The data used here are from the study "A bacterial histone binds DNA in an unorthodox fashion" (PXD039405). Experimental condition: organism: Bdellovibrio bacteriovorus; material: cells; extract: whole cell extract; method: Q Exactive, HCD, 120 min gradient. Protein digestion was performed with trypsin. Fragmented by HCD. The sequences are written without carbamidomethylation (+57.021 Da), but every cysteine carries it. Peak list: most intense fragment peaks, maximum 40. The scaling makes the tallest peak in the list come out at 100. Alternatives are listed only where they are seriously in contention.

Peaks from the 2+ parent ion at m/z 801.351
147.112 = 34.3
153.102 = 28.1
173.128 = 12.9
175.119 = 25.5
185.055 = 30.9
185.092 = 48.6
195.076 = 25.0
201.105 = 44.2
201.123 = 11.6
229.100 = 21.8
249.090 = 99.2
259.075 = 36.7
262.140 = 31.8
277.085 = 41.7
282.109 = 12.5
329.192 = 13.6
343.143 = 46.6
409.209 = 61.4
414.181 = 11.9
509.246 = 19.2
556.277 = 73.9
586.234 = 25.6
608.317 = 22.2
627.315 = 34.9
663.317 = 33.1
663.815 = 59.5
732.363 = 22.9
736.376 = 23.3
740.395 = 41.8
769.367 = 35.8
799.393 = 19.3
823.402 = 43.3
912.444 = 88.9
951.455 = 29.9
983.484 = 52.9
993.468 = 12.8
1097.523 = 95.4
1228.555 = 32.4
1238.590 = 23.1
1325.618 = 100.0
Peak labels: y1 +K (147.112), y2 +D (262.140), y3 +F (409.209), y4 +F (556.277), y5 +A (627.315), y6 +L (740.395), y8 +GD (912.444), y9 +A (983.484), y10 +N (1097.523), y11 +M (1228.555), y12 +P (1325.618), y12 2+ (663.317), b2 +M(ox)E (277.085), b2-H2O (259.075), a2 (249.090), internal PM-CO (201.105), internal PM (229.100), internal PMN (343.143), internal PMNA (414.181)
Best candidate: M(ox)EPMNAGDLAFFDK [70%]; alternatively M(ox)EPMNAGDIAFFDK [25%]
The sequence fits with Ile and with Leu.